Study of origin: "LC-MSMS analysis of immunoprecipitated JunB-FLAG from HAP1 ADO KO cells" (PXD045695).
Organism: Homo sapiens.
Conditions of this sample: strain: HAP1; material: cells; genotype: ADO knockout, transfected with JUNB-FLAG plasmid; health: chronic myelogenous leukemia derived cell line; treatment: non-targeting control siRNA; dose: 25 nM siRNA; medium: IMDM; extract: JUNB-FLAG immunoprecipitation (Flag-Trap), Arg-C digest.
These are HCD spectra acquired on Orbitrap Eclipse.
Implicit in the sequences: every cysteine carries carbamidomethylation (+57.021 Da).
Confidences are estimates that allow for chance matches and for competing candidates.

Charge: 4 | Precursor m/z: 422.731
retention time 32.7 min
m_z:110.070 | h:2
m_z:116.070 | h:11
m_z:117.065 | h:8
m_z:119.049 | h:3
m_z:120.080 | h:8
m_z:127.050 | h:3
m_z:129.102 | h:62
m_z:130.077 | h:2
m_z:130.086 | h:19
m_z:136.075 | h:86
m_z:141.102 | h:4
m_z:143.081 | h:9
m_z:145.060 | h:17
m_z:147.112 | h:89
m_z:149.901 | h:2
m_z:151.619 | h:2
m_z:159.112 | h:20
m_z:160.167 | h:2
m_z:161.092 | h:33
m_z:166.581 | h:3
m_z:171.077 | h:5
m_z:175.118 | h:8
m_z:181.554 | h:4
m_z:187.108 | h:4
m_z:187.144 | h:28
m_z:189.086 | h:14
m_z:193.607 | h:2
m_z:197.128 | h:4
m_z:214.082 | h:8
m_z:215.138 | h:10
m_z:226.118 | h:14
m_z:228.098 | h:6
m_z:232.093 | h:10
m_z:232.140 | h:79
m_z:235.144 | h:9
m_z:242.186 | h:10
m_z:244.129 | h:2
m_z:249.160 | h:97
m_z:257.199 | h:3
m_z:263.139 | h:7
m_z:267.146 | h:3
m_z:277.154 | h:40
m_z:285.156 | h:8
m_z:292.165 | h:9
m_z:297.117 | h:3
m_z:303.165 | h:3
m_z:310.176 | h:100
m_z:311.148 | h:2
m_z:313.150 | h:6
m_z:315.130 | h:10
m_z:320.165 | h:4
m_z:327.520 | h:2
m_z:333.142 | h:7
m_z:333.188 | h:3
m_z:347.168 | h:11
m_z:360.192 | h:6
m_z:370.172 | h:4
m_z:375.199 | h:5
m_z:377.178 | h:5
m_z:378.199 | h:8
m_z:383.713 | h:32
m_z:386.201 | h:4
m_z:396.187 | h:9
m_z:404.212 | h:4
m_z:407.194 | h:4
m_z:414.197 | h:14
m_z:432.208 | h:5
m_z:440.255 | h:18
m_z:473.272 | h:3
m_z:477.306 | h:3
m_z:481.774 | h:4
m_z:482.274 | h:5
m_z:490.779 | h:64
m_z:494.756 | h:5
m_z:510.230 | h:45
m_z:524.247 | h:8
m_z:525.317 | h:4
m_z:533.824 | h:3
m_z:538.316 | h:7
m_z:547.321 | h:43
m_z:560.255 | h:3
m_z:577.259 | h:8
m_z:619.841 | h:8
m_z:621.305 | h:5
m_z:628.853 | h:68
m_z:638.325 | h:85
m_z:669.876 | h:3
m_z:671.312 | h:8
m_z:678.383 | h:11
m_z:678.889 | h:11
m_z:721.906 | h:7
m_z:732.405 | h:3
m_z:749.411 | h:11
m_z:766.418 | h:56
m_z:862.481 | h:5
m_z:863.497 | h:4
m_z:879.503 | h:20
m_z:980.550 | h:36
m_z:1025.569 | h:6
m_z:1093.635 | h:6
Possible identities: {"TSGSVYITLKKYDGR": 0.99}
Intensity explained: 72%
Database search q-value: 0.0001
Precursor neutral mass: 1686.895 Da
Explained peaks:
175.118  y_1+
232.140  y_2+
347.168  y_3+
510.230  y_4+
638.325  y_5+
766.418  y_6+
383.713  y_6++
879.503  y_7+
440.255  y_7++
980.550  y_8+
490.779  y_8++
327.520  y_8+++
1093.635  y_9+
547.321  y_9++
628.853  y_10++
678.383  y_11++
721.906  y_12++
189.086  b_2+
333.142  b_4+
432.208  b_5+
375.199  y_6-NH3++
862.481  y_7-NH3+
481.774  y_8-H2O++
538.316  y_9-H2O++
619.841  y_10-H2O++
669.876  y_11-NH3++
171.077  b_2-H2O+
228.098  b_3-H2O+
315.130  b_4-H2O+
414.197  b_5-H2O+
577.259  b_6-H2O+
161.092  a_2+
404.212  a_5+
117.065  SG-CO internal
127.050  SG-H2O internal
145.060  SG internal
159.112  SV-CO internal
187.108  SV internal
187.144  IT-CO internal
197.128  IT-H2O internal
214.082  SGS-H2O internal
215.138  IT internal
226.118  GSV-H2O internal
232.093  SGS internal
235.144  VY-CO internal
242.186  LK internal
244.129  GSV internal
249.160  YI-CO internal
257.199  KK internal
263.139  VY internal
277.154  YI internal
292.165  KY internal
360.192  YIT-H2O internal
378.199  YIT internal
407.194  KYD internal
136.075  imm(Y)
678.889  y_11++ 13C